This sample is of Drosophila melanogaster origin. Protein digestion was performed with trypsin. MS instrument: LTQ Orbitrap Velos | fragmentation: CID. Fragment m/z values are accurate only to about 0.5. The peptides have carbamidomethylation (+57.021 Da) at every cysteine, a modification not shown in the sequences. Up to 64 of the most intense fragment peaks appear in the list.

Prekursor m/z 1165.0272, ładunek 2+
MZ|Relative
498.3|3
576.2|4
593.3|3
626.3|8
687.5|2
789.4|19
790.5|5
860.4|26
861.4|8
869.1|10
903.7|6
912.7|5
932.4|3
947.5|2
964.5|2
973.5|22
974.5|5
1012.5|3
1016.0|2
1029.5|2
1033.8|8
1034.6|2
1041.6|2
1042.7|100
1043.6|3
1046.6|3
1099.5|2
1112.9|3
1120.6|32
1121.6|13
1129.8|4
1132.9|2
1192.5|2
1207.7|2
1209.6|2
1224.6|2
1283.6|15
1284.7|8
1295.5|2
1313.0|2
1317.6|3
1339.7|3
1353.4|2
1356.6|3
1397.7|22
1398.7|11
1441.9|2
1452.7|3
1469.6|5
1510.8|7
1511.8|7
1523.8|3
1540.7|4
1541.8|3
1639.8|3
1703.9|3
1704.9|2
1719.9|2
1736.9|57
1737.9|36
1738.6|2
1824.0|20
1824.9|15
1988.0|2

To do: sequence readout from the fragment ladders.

Precursor: m/z 1165.0272; charge: 2+; neutral mass: 2328.040 Da.

y ladder, starting at 19.018 for water plus a proton, read from the C-terminus:
y 498.3: +479.3 = residues not identified by this step
y 626.3: +128.0 = K/Q
y 789.4: +163.1 = Y
y 860.4: +71.0 = A
y 973.5: +113.1 = L/I
y 1120.6: +147.1 = F
y 1283.6: +163.0 = Y
y 1397.7: +114.1 = N
y 1510.8: +113.1 = L/I
y 1639.8: +129.0 = E
y 1736.9: +97.1 = P
y 1824.0: +87.1 = S
MH+ minus the last y ion: 505.0 = residues not identified by this step

b series, read from the N-terminus, beginning at a proton (1.007):
b 593.3: +592.3 = residues not identified by this step
b 932.4: +339.1 = residues not identified by this step
b 1046.6: +114.2 = N
b 1209.6: +163.0 = Y
b 1356.6: +147.0 = F
b 1469.6: +113.0 = L/I
b 1540.7: +71.1 = A
b 1703.9: +163.2 = Y

That gives {505.0}SPELNYFLAY(K/Q){479.3}; these steps do not settle the rest. I and L are not distinguished.

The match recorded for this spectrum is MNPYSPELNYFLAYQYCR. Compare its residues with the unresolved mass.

505.0: MNPY, 505.200 by calculation
479.3: YC(cam)R, 479.195 by calculation
The peptide's calculated mass is 2328.034 Da.

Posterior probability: 0.99
Peaks accounted for: 1042.7 = y16^2, 1736.9 = y13, 1737.9 = y13 iso1, 1120.6 = y8, 860.4 = y6, 973.5 = y7, 1397.7 = y10, 1824.0 = y14, 789.4 = y5, 1824.9 = y14 iso1, 1283.6 = y9, 1121.6 = y8 iso1, 1398.7 = y10 iso1, 869.1 = y13^2, 1284.7 = y9 iso1, 1033.8 = y16-H2O^2, 861.4 = y6 iso1, 626.3 = y4, 1510.8 = y11, 1511.8 = y11 iso1, 1469.6 = b12, 912.7 = y14^2, 790.5 = y5 iso1, 974.5 = y7 iso1, 1540.7 = b13, 576.2 = b5-NH3, 1356.6 = b11, 1639.8 = y12, 1523.8 = b13-NH3, 1703.9 = b14, 1046.6 = b9, 1541.8 = b13 iso1, 498.3 = y3, 593.3 = b5, 932.4 = b8, 1452.7 = b12-NH3, 1339.7 = b11-NH3, 1099.5 = y17^2, 1209.6 = b10, 1192.5 = b10-NH3, 1704.9 = b14 iso1, 1029.5 = b9-NH3, 1719.9 = y13-NH3